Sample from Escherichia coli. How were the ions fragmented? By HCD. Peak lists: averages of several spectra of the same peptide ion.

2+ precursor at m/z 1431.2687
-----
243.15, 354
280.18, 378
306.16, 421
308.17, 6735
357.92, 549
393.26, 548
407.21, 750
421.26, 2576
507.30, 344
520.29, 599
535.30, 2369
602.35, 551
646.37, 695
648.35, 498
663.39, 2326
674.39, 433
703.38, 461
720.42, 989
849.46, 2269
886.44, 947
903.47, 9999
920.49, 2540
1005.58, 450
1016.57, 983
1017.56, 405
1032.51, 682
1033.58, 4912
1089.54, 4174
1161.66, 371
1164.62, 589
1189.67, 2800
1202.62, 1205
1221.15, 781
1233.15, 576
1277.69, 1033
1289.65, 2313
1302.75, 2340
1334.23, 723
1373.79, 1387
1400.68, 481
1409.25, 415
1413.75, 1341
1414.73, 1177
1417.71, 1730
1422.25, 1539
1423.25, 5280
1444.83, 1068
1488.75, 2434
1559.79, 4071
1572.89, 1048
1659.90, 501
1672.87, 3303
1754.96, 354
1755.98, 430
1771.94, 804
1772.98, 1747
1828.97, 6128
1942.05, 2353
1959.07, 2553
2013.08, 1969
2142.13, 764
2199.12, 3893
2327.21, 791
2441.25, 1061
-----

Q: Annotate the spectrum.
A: 306.16 is y2+ +MR, 407.21 is y3+ +T, 520.29 is y4+ +L, 648.35 is y5+ +Q, 903.47 is y8+ +PGT, 1032.51 is y9+ +E, 1089.54 is y10+ +G, 1202.62 is y11+ +I, 1289.65 is y12+ +S, 1417.71 is y13+ +Q, 1488.75 is y14+ +A, 1559.79 is y15+ +A, 1672.87 is y16+ +I, 1771.94 is y17+ +V, 1828.97 is y18+ +G, 1942.05 is y19+ +I, 2013.08 is y20+ +A, 2142.13 is y21+ +E, 1221.15 is y24++ +NKG, 1277.69 is y25++ +I, 1334.23 is y26++ +I, 308.17 is b3+ +GHI, 421.26 is b4+ +I, 535.30 is b5+ +N, 663.39 is b6+ +K, 720.42 is b7+ +G, 849.46 is b8+ +E, 920.49 is b9+ +A, 1033.58 is b10+ +I, 1189.67 is b12+ +GV, 1302.75 is b13+ +I, 1373.79 is b14+ +A, 1444.83 is b15+ +A, 1572.89 is b16+ +Q, 1659.90 is b17+ +S, 1959.07 is b20+ +IGE, 1400.68 is y13-NH3+, 646.37 is b6-NH3+, 703.38 is b7-NH3+, 1755.98 is b18-NH3+, 280.18 is a3+, 393.26 is a4+, 507.30 is a5+, 1005.58 is a10+, 1161.66 is a12+, 1422.25 is prec-H2O++, 243.15 is int(NK)

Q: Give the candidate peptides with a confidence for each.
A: GHIINKGEAIGVIAAQSIGEPGTQLTMR
Conf.: 99%
Runners-up: -

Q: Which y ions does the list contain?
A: y2, y3, y4, y5, y8, y9, y10, y11, y12, y13, y14, y15, y16, y17, y18, y19, y20, y21, y24, y25 and y26.

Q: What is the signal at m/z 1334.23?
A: m/z 1334.23 represents y26++, namely the last 26 residues (IINKGEAIGVIAAQSIGEPGTQLTMR), charge 2+.

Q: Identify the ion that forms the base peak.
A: That peak, m/z 903.47, is y8+: the last 8 residues (PGTQLTMR), charge 1+.